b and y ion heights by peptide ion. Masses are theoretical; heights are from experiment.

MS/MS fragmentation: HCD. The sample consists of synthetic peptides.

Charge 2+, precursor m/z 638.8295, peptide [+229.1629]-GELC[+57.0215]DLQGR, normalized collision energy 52
175.119|539 [y1]
232.140|220 [y2]
287.192|270 [b1]
360.199|110 [y3]
416.234|999 [b2]
473.283|450 [y4]
529.318|350 [b3]
588.310|40 [y5]
689.349|110 [b4]
804.376|460 [b5]
861.425|20 [y7]

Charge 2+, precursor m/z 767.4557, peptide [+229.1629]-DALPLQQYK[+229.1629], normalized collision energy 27
345.197|190 [b1]
376.276|160 [y1]
416.234|310 [b2]
503.300|110 [y6++]
529.318|999 [b3]
539.339|140 [y2]
559.842|40 [y7++]
626.371|30 [b4]
667.398|120 [y3]
739.455|100 [b5]
795.456|110 [y4]
867.514|90 [b6]
908.540|30 [y5]
995.572|50 [b7]
1005.593|759 [y6]
1118.677|70 [y7]
1158.636|30 [b8]
1189.714|80 [y8]

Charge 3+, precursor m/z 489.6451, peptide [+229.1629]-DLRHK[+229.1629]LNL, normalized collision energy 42
132.102|30 [y1]
246.145|40 [y2]
307.695|90 [b3++]
345.197|999 [b1]
376.224|100 [b4++]
427.276|30 [y5++]
458.281|160 [b2]
505.327|420 [y6++]
554.853|20 [b5++]
561.869|569 [y7++]
614.382|70 [b3]
716.487|50 [y4]
751.441|100 [b4]
853.546|90 [y5]

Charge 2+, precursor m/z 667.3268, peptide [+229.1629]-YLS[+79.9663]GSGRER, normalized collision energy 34
175.119|999 [y1]
304.162|140 [y2]
393.234|619 [b1]
506.318|420 [b2]
517.284|160 [y4]
661.338|240 [y6]
941.420|50 [y8]

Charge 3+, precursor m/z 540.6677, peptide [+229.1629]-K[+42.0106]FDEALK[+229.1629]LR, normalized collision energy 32
175.119|220 [y1]
288.203|20 [y2]
323.234|20 [y3++]
331.689|20 [b3++]
379.776|30 [y4++]
396.210|20 [b4++]
400.276|110 [b1]
415.295|400 [y5++]
479.816|999 [y6++]
537.329|30 [y7++]
547.344|60 [b2]
610.864|100 [y8++]
645.461|10 [y3]
662.371|470 [b3]
666.900|230 [b7++]
723.442|150 [b8++]
791.414|140 [b4]
862.451|60 [b5]
975.535|10 [b6]
1220.720|20 [y8]

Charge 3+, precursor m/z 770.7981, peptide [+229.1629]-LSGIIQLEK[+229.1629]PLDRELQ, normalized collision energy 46
147.076|30 [y1]
260.160|20 [y2]
273.156|20 [y4++]
343.254|420 [b1]
430.286|290 [b2]
487.308|999 [b3]
545.304|759 [y4]
600.392|929 [b4]
614.367|80 [y8++]
660.331|70 [y5]
678.888|20 [y9++]
713.476|320 [b5]
720.963|90 [b9++]
735.430|20 [y10++]
773.415|20 [y6]
799.459|20 [y11++]
841.534|300 [b6]
856.001|20 [y12++]
870.468|350 [y7]
883.545|20 [b12++]
954.619|80 [b7]
984.570|20 [y15++]
1082.659|20 [b15++]
1083.661|80 [b8]
1227.726|60 [y8]
1469.853|50 [y10]
1597.911|20 [y11]
1710.995|20 [y12]

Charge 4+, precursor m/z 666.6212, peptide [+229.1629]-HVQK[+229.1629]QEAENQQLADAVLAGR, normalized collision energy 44
175.119|509 [y1]
232.140|120 [y2]
297.682|180 [b3++]
303.178|320 [y3]
317.876|170 [b4+++]
360.562|270 [b5+++]
367.229|959 [b1]
403.577|420 [b6+++]
416.262|549 [y4]
427.256|180 [b7+++]
466.298|450 [b2]
470.270|220 [b8+++]
476.311|669 [b4++]
508.284|70 [b9+++]
515.330|330 [y5]
540.340|440 [b5++]
550.970|60 [b10+++]
586.367|999 [y6]
594.356|190 [b3]
604.861|789 [b6++]
640.380|500 [b7++]
701.394|619 [y7]
704.901|529 [b8++]
761.923|559 [b9++]
772.431|849 [y8]
825.952|190 [b10++]
885.515|420 [y9]
889.981|70 [b11++]
1013.574|70 [y10]
1124.608|60 [b16++]

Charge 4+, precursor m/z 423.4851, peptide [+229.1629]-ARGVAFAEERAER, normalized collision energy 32
175.119|230 [y1]
229.158|60 [b2++]
257.669|20 [b3++]
266.154|130 [y4++]
301.207|20 [b1]
304.162|60 [y2]
330.675|999 [y5++]
342.721|90 [b5++]
375.199|190 [y3]
395.196|20 [y6++]
416.256|220 [b6++]
430.715|120 [y7++]
439.581|40 [b10+++]
451.774|230 [b7++]
463.260|20 [b11+++]
464.244|10 [y12+++]
504.249|170 [y8++]
506.274|180 [b12+++]
516.295|669 [b8++]
539.767|220 [y9++]
580.817|70 [b9++]
617.812|60 [y11++]
902.541|20 [b7]

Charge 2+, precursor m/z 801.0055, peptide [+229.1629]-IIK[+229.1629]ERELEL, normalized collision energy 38
132.102|20 [y1]
343.254|729 [b1]
456.338|270 [b2]
471.823|140 [b4++]
549.874|350 [b5++]
573.340|60 [y7++]
614.395|480 [b6++]
629.882|130 [y8++]
659.372|480 [y5]
670.937|270 [b7++]
735.458|999 [b8++]
788.415|160 [y6]
813.596|120 [b3]
942.639|190 [b4]
1145.673|280 [y7]
1258.757|500 [y8]

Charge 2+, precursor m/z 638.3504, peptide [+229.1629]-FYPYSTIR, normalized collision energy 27
175.119|999 [y1]
288.203|60 [y2]
377.239|819 [b1]
476.283|70 [y4]
540.302|779 [b2]
639.346|689 [y5]
736.399|819 [y6]
800.418|280 [b4]
887.450|200 [b5]
899.462|739 [y7]
988.498|480 [b6]
1101.582|350 [b7]

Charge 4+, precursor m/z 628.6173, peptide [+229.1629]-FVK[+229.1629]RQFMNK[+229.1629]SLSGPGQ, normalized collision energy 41
147.076|999 [y1]
204.098|280 [y2]
301.151|509 [y3]
330.560|30 [b4+++]
358.172|170 [y4]
377.239|90 [b1]
417.286|70 [b3++]
422.269|20 [b6+++]
445.204|30 [y5]
476.307|50 [b2]
495.337|90 [b4++]
559.366|20 [b5++]
623.050|60 [b9+++]
632.900|50 [b6++]
652.060|410 [b10+++]
679.387|40 [y14+++]
689.755|220 [b11+++]
698.420|50 [b7++]
718.766|450 [b12+++]
737.773|619 [b13+++]
755.442|70 [b8++]
789.131|120 [b15+++]
977.587|40 [b10++]
1106.156|40 [b13++]

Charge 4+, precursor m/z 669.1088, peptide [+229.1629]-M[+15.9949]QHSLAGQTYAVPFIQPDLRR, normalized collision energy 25
175.119|105 [y1]
222.656|128 [y3++]
321.665|232 [b3++]
328.696|58 [y5++]
365.181|593 [b4++]
381.221|35 [y9+++]
421.723|407 [b5++]
457.242|685 [b6++]
485.753|186 [b7++]
549.782|383 [b8++]
571.327|349 [y9++]
600.306|256 [b9++]
620.862|174 [y10++]
656.384|593 [y5]
681.837|105 [b10++]
717.356|221 [b11++]
737.912|546 [y12++]
766.410|93 [y20+++]
766.890|174 [b12++]
784.442|81 [y6]
788.436|709 [y13++]
852.465|186 [y14++]
880.976|813 [y15++]
916.494|999 [y16++]
973.036|302 [y17++]
1016.552|197 [y18++]

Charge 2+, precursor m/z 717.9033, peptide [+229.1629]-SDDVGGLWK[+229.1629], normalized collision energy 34
317.202|150 [b1]
376.276|609 [y1]
432.229|470 [b2]
547.256|999 [b3]
562.355|310 [y2]
646.325|170 [b4]
675.439|50 [y3]
703.346|90 [b5]
732.461|100 [y4]
760.367|160 [b6]
789.482|190 [y5]
873.452|170 [b7]
888.550|230 [y6]
1003.577|70 [y7]
1059.531|40 [b8]